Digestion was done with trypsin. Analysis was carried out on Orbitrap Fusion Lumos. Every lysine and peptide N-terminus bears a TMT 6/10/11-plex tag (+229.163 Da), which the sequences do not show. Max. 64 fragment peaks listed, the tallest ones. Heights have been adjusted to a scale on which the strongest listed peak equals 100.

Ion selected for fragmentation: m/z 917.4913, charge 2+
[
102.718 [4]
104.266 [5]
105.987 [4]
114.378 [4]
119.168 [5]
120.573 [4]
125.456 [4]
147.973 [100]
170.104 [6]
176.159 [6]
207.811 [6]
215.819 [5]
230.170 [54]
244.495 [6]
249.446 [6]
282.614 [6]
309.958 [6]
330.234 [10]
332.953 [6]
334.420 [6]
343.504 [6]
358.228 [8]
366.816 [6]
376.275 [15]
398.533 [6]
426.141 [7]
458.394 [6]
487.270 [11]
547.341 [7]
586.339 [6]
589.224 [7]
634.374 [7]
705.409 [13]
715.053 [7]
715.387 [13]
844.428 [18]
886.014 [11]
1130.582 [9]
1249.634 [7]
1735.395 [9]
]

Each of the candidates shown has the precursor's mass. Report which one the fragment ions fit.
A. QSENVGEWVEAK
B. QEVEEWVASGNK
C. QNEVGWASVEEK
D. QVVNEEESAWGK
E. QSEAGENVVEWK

Answer: B

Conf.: near certain
Explained peaks: 230.170 intact tag; 330.234 a1; 358.228 b1; 376.275 y1; 487.270 b2; 547.341 y3; 586.339 b3; 634.374 y4; 705.409 y5; 715.387 b4; 844.428 b5